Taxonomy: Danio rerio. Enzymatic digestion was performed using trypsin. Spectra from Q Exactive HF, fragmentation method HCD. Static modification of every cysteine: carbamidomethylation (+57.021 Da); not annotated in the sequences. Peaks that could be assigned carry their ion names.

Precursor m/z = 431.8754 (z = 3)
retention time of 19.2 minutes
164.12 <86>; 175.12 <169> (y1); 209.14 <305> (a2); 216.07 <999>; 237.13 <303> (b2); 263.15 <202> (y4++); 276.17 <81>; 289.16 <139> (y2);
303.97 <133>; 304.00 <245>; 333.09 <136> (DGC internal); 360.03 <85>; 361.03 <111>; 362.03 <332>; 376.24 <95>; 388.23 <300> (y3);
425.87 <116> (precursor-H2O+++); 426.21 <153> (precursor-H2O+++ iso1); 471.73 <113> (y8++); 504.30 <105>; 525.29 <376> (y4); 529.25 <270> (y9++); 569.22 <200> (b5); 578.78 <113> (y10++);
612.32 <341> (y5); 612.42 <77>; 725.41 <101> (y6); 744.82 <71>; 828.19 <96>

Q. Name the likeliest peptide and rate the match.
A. HVDGCLSHVNR
Reliability: 0.99